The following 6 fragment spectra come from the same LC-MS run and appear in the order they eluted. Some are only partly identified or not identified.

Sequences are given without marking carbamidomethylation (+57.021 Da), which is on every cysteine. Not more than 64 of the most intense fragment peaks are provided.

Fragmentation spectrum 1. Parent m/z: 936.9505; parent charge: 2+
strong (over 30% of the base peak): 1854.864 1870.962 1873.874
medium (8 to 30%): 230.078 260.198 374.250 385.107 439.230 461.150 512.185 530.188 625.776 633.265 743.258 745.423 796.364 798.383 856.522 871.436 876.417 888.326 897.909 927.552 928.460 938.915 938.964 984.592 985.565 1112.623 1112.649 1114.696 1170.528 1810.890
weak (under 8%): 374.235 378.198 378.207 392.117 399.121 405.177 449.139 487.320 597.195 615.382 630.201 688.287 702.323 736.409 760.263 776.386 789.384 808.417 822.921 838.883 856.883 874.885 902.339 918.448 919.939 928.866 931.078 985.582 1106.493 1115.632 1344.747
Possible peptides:
- NDN[Deamidated]GQTEQGALQQLNIK selected as M+1 (60%)
- NDN[Deamidated]GQ[Deamidated]TEQGALQQLNIK (10%)
Either deamidation, or the instrument picked a heavier isotope.
Fragment ions, assuming the first: b2 at 230.078; y2 at 260.198; y3 at 374.235; b4-NH3 at 385.107; y4 at 487.320; b5 at 530.188; y5 at 615.382; b7-NH3 at 743.258; b7 at 760.263; y7 at 856.522; b8 at 888.326; y8 at 927.552; y9 at 984.592; y10 at 1112.649

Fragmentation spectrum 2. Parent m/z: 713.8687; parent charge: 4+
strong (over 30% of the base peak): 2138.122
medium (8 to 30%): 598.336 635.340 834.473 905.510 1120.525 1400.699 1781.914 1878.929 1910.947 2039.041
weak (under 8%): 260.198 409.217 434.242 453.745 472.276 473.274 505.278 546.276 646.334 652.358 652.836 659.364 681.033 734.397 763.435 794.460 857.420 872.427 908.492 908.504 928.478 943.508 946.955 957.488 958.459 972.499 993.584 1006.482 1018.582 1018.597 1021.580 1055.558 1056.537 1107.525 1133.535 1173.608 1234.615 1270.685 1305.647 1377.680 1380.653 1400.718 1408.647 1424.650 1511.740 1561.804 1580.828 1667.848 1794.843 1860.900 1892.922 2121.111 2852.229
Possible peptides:
- FIHVTPVNLSTNQPTMQGNIIHAYR selected as M+1 (80%)
- FIHVTPVNLSTN[Deamidated]QPTMQGNIIHAYR (5%)
Either deamidation, or the instrument picked a heavier isotope.
Protein's organism: Chryseobacterium nematophagum
Fragment ions, assuming the first: y3 at 409.217; y4 at 546.276; b5 at 598.336; y5 at 659.364; b7 at 794.460; y15++ at 872.427; b8 at 908.504; y8 at 943.508; y17++ at 972.499; a9 at 993.584; b9 at 1021.580; y12 at 1400.718; y13-NH3 at 1511.740

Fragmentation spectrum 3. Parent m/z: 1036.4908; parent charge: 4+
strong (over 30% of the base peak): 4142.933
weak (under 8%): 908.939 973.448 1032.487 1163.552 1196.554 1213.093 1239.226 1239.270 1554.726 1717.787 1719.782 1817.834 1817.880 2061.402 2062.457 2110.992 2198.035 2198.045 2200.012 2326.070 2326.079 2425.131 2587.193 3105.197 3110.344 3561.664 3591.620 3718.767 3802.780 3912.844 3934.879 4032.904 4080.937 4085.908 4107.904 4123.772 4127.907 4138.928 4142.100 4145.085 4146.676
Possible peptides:
- EGVIRPVGM[Oxidation]EQNNNYVQSGTGYYSYYFPTHDIGITR selected as M+1 (50%)
Fragment ions: b16++ at 908.939; y20++ at 1163.552; y31+++ at 1196.554; y21++ at 1213.093; b14 at 1554.726; b15 at 1717.787; y18 at 2110.992; y19 at 2198.035; y20 at 2326.079; y21 at 2425.131; b34-CH4SO at 3802.780

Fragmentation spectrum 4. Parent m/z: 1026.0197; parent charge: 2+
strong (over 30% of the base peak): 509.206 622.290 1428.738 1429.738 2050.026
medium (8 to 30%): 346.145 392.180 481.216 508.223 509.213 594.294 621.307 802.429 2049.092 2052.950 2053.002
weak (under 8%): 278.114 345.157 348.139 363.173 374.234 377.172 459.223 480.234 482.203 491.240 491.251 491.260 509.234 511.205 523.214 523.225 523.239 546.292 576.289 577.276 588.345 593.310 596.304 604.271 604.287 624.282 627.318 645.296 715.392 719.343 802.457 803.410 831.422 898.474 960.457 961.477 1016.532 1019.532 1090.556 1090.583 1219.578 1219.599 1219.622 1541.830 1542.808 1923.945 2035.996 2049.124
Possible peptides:
- MVN[Deamidated]YIPIEGMVSQN[Deamidated]VLNK (50%)
- MVN[Deamidated]YIPIEGMVSQ[Deamidated]NVLNK (15%)
- MVN[Deamidated]YIPIEGMVSQNVLN[Deamidated]K (10%)
The fragments leave the site open.
Fragment ions, assuming the first: b3 at 346.145; y3 at 374.234; internal N[Deamidated]YI at 392.180; internal VN[Deamidated]YI at 491.251; b4 at 509.206; a5 at 594.294; b5-H2O at 604.287; b5 at 622.290; internal PIEGMV at 627.318; b6 at 719.343; b8 at 961.477; y10 at 1090.556; y11 at 1219.599; y13 at 1429.738; y14 at 1542.808

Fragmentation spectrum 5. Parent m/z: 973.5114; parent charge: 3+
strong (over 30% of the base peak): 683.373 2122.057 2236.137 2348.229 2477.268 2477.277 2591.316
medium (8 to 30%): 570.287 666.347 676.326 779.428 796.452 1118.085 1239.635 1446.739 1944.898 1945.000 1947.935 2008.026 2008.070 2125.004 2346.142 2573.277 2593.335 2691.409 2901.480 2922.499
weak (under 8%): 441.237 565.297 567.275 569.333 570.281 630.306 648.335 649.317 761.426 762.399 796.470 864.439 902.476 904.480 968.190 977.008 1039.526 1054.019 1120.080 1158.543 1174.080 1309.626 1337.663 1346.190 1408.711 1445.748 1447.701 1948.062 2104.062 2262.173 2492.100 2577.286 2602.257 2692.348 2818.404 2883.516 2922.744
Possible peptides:
- LNVNELIN[Deamidated]GNYLISLDLDNGQKVTEK selected as M+1 (30%)
- LNVNELINGNYLISLDLDN[Deamidated]GQKVTEK selected as M+1 (15%)
- LNVNELIN[Deamidated]GN[Deamidated]YLISLDLDNGQKVTEK (5%)
- LNVNELIN[Deamidated]GNYLISLDLDN[Deamidated]GQKVTEK (5%)
Fragment ions, assuming the first: b5 at 570.287; b6-NH3 at 666.347; b6 at 683.373; b7-NH3 at 779.428; b7 at 796.452; y23+++ at 864.439; y20++ at 1118.085; y13 at 1446.739; y19-H2O at 2104.062; y19 at 2122.057; y21 at 2348.229; y22 at 2477.277; y23-H2O at 2573.277; y23 at 2591.316

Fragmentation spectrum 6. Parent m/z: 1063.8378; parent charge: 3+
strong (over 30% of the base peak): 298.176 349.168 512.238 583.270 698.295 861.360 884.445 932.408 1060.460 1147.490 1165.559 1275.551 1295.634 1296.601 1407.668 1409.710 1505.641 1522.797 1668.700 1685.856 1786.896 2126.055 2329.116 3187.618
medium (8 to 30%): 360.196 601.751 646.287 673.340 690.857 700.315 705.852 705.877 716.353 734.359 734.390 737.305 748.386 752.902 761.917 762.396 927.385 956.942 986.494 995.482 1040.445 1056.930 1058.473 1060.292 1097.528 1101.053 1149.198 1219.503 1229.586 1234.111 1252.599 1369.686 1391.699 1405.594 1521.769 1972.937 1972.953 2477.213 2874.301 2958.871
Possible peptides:
- LTTPYGTFNTQAIIYTQ[Deamidated]GASQAYDAYDSK (95%)
Protein's organism: Chryseobacterium nematophagum
Fragment ions: b3-H2O at 298.176; y3 at 349.168; y4 at 512.238; y5 at 583.270; y6 at 698.295; b7-H2O at 716.353; b7 at 734.359; y7 at 861.360; y8 at 932.408; b9 at 995.482; y9 at 1060.460; y10 at 1147.490; y12 at 1275.551; b12 at 1295.634; b13-NH3 at 1391.699; y14 at 1505.641; b14 at 1521.769; y15 at 1668.700; b22 at 2329.116; y26 at 2874.301

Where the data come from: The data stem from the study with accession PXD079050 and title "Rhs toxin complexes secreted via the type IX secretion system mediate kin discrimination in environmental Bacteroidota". The specimen is from Chryseobacterium nematophagum. Experimental condition: material: culture supernatant (secreted proteins); genotype: wild type; time: overnight culture; extract: TCA precipitation. The proteins were cleaved with trypsin. Instrument of acquisition: timsTOF HT.